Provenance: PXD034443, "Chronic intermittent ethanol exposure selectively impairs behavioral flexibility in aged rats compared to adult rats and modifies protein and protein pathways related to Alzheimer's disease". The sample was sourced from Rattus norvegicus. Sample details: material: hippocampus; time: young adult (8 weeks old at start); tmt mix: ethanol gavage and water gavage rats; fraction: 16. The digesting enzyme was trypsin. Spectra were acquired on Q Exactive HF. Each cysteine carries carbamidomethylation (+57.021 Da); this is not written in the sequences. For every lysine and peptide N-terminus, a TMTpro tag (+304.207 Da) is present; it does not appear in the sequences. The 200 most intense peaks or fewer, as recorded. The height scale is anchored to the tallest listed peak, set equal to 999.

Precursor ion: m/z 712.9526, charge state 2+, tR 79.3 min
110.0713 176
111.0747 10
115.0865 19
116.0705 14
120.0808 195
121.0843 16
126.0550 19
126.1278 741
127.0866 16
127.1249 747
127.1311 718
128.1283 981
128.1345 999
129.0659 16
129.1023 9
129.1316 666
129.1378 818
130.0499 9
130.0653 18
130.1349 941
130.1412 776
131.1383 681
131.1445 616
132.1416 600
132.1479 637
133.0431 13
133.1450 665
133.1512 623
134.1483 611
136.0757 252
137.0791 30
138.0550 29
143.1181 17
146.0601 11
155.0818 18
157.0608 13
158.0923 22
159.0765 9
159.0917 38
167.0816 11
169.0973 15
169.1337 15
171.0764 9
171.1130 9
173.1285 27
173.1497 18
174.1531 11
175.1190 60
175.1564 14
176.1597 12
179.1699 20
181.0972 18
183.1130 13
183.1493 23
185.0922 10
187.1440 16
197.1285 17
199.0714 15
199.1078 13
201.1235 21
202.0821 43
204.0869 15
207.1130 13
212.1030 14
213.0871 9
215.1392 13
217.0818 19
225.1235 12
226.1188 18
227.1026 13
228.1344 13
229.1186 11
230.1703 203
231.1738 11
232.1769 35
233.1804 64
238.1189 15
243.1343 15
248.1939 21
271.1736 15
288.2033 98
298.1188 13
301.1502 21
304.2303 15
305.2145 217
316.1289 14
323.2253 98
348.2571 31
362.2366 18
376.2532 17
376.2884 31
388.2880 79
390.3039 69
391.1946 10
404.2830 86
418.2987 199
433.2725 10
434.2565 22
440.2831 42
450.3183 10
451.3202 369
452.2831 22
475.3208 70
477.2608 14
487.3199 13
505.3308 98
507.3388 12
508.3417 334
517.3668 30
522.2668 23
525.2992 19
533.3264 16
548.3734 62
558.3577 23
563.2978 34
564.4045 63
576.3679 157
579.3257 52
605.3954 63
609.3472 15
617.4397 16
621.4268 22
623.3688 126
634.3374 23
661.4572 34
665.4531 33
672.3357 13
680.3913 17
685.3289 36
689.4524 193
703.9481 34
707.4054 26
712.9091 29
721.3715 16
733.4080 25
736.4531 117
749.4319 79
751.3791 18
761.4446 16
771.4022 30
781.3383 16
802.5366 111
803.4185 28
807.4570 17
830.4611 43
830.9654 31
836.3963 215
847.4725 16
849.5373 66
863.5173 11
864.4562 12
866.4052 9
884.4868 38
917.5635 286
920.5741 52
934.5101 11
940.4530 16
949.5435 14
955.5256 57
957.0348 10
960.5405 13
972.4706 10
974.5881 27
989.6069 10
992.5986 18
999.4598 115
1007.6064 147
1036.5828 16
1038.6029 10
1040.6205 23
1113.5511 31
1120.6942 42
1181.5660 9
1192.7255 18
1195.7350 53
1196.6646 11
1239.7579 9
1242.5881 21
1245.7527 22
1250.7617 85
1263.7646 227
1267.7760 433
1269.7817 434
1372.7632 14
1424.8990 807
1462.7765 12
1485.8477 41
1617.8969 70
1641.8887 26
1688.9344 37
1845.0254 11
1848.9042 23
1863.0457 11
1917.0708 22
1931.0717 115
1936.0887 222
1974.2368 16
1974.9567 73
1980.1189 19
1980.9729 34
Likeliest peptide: LSALLDGK
Confidence: near certain, 98%
PTMs: only the fixed ones; Formula: C52[13C]14H115N11[15N]4O18; Monoisotopic mass: 1423.8896 Da; Error: +0.8 ppm; Explained intensity: 71%; Bond coverage: 7 of 7; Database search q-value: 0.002; Precursor neutral mass: 1423.891 Da; Residues whose order the peaks leave open: none
Fragment ions:
y1 451.3202
y2 508.3417
y3 623.3688
y4 736.4531
y5 849.5373
y6 920.5741
y7 1007.6064
b1 418.2987
b2 505.3308
b3 576.3679
b4 689.4524
b5 802.5366
b6 917.5635
b7 974.5881
b2-H2O 487.3199
b3-H2O 558.3577
a1 390.3039
a3 548.3734
a4 661.4572
precursor-H2O 2+ 703.9481
precursor 1424.8990
whole tag 305.2145
reporter ion 126.1278
reporter ion 127.1249
reporter ion 127.1311
reporter ion 128.1283
reporter ion 128.1345
reporter ion 129.1316
reporter ion 129.1378
reporter ion 130.1349
reporter ion 130.1412
reporter ion 131.1383
reporter ion 131.1445
reporter ion 132.1416
reporter ion 132.1479
reporter ion 133.1450
reporter ion 133.1512
reporter ion 134.1483